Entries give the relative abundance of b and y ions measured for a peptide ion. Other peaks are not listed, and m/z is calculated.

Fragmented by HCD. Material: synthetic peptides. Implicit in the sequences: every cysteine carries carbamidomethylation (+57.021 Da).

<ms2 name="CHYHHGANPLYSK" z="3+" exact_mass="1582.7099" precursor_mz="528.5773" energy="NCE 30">
<peak_mz>147.113 234.145 298.097 299.613 304.176 368.143 396.653 397.208 432.172 461.160 489.193 493.756 537.720 562.286 594.262 598.219 607.345 643.817 675.793 712.347 719.309 721.388 735.278 792.425 849.446 977.380 986.505</peak_mz>
<abundance>319 421 412 26 99 191 170 176 154 132 999 525 604 110 373 330 315 259 82 104 26 127 29 80 453 140 142</abundance>
<ann>"y1" "y2" "b2" "b4 2+" "y5 2+" "b5 2+" "b6 2+" "y3" "b7 2+" "b3" "b8 2+" "y9 2+" "b9 2+" "y10 2+" "b10 2+" "b4" "y5" "y11 2+" "b11 2+" "y12 2+" "b12 2+" "y6" "b5" "y7" "y8" "b8" "y9"</ann>
</ms2>

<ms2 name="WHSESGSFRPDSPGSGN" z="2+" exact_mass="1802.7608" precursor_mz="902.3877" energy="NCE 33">
<peak_mz>133.061 190.082 277.114 324.146 411.178 431.188 518.221 730.300 807.850 809.348 836.361 886.401 1033.470 1074.475 1120.502 1177.523 1264.555 1286.555 1373.587 1393.598 1480.630</peak_mz>
<abundance>46 19 16 999 107 176 98 83 20 280 42 41 46 48 42 82 118 87 29 127 505</abundance>
<ann>"y1" "y2" "y3" "b2" "b3" "y5" "y6" "y8" "b15 2+" "y16 2+" "b16 2+" "y9" "y10" "b9" "y11" "y12" "y13" "b11" "b12" "y14" "y15"</ann>
</ms2>

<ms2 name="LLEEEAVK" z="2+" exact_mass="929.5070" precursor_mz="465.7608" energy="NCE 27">
<peak_mz>147.113 227.175 246.181 317.218 352.677 356.218 409.219 446.261 485.261 575.304 685.340 704.346 817.430</peak_mz>
<abundance>31 227 31 32 4 15 41 42 2 115 6 999 341</abundance>
<ann>"y1" "b2" "y2" "y3" "y6 2+" "b3" "y7 2+" "y4" "b4" "y5" "b6" "y6" "y7"</ann>
</ms2>

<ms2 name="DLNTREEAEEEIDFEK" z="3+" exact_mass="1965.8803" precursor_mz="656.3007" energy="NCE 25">
<peak_mz>147.113 229.118 276.155 343.161 423.224 429.701 455.214 465.220 529.741 538.251 555.253 594.262 600.310 651.335 729.353 780.377 812.870 858.395 869.892 909.420 929.432 1038.463 1058.475</peak_mz>
<abundance>283 397 59 44 134 68 38 62 123 346 48 125 51 482 72 378 239 210 999 366 217 113 176</abundance>
<ann>"y1" "b2" "y2" "b3" "y3" "b7 2+" "y7 2+" "b8 2+" "b9 2+" "y4" "y9 2+" "b10 2+" "b5" "y5" "b6" "y6" "y13 2+" "b7" "y14 2+" "y7" "b8" "y8" "b9"</ann>
</ms2>

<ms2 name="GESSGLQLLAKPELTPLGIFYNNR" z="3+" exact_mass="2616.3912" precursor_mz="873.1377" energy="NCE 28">
<peak_mz>175.119 187.071 274.103 357.172 403.205 531.241 547.293 566.268 597.817 659.299 712.393 713.337 767.407 772.384 826.421 831.454 866.973 883.442 885.468 923.515 956.505 980.057 996.526 1044.086 1093.579 1100.628 1129.139 1194.627 1216.171 1524.827 1533.806</peak_mz>
<abundance>148 272 83 61 98 76 924 177 231 90 63 539 245 154 166 258 172 640 167 351 192 277 198 330 999 123 218 152 165 233 216</abundance>
<ann>"y1" "b2" "b3" "y5 2+" "y3" "b6" "y9 2+" "y4" "y10 2+" "b7" "b14 2+" "y5" "y13 2+" "b8" "y6" "y14 2+" "y15 2+" "y7" "b9" "y16 2+" "b10" "y17 2+" "y8" "y18 2+" "y9" "y19 2+" "y20 2+" "y10" "y22 2+" "b15" "y13"</ann>
</ms2>